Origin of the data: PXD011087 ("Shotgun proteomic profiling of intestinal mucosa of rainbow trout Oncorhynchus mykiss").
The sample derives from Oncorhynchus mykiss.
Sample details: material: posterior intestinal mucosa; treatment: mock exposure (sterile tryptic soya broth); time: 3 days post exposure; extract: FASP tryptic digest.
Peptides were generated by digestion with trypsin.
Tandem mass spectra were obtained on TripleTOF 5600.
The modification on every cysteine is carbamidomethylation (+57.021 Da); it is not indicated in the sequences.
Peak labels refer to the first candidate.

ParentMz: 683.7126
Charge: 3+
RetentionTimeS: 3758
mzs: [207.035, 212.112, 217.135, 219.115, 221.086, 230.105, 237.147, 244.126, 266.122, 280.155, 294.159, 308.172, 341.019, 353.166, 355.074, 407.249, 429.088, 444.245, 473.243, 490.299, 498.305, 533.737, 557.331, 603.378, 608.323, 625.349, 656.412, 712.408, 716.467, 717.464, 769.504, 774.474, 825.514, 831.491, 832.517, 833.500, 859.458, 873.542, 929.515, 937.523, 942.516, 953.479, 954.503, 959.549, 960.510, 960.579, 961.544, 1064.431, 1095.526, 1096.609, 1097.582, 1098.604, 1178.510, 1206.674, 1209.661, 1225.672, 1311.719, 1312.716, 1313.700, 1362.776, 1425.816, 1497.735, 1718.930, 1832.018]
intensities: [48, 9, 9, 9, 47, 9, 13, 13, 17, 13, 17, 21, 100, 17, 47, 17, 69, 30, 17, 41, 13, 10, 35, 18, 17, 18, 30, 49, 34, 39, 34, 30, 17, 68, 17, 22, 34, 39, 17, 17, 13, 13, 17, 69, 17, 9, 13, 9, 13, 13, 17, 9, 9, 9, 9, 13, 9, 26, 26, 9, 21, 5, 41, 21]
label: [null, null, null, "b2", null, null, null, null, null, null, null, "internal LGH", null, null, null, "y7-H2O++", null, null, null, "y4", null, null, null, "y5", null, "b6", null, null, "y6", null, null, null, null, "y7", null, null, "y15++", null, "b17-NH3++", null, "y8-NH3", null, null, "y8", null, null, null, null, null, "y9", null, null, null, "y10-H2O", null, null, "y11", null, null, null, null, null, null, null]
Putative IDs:
  AFLGHVLSQHQDLLTTIR (confidence 0.99)
Elemental formula: C92H149N27O26
Theoretical neutral mass: 2048.1167 Da
Matched intensity: 26%
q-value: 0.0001
Protein match: ATP synthase subunit alpha (LOC110536328, A0A8C7QQY1)
Location: 523-540
Order taken from the database: A1-F2, G4-V6, S8-Q9, T15-R18